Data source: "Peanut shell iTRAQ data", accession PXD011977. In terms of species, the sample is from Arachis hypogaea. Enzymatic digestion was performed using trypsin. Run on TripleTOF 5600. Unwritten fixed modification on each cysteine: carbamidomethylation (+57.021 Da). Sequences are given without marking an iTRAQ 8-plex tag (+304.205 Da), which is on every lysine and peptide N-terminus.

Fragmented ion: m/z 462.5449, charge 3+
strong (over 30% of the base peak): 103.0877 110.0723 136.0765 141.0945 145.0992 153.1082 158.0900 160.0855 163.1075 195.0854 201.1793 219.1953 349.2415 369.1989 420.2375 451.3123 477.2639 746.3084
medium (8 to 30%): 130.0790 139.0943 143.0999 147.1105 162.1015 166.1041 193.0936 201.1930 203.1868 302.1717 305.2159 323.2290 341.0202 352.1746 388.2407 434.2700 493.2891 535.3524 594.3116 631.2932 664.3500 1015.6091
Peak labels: 369.1989 (y3 +GHR), 631.2932 (y5 +FD), 746.3084 (y6 +D), 420.2375 (b1 +D), 477.2639 (b2 +G), 158.0900 (y1-NH3), 352.1746 (y3-NH3), 110.0723 (H immonium), 136.0765 (Y immonium)
Peptide: DGYDFDGHR, firm
Modified residues: only the fixed ones
Monoisotopic mass: 1384.6314 Da
Mass error: -13.4 ppm
Cleavages seen: 5 of 8
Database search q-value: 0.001
Measured neutral mass: 1384.613 Da
Order taken from the database: F5-D6, G7-R9